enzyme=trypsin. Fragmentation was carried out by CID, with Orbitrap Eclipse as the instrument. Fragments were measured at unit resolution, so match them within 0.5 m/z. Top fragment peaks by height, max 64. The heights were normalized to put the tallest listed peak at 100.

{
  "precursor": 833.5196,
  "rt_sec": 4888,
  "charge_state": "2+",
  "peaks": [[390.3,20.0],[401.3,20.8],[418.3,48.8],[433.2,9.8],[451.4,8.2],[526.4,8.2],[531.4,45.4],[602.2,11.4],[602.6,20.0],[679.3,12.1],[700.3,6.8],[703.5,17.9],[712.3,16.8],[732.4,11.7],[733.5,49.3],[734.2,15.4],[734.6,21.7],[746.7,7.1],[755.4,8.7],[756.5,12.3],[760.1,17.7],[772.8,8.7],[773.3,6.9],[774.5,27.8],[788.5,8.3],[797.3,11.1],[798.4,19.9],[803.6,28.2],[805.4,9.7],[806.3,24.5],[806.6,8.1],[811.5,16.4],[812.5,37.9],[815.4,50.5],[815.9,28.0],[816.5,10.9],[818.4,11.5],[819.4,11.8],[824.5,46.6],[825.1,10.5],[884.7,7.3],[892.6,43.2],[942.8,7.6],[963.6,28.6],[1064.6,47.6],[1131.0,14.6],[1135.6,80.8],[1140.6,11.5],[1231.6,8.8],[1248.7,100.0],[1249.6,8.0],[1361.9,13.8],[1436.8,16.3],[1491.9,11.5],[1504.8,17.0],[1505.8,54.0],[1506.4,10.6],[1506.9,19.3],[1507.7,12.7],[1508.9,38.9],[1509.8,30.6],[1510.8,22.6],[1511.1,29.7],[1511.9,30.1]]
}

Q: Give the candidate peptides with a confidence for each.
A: (tmtpro)-LLATAGPVLTHLR (0.99)

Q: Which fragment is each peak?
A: {"a1": 390.3, "b1": 418.3, "y4": 526.4, "b2": 531.4, "b3": 602.6, "b4": 703.5, "b5-H2O": 756.5, "b5": 774.5, "a6": 803.6, "p-H2O++": 824.5, "y8": 892.6, "y9": 963.6, "y10": 1064.6, "y11": 1135.6, "b9": 1140.6, "y12": 1248.7, "y12 M+1": 1249.6, "b12": 1491.9}

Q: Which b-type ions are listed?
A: b1, b2, b3, b4, b5, b9 and b12.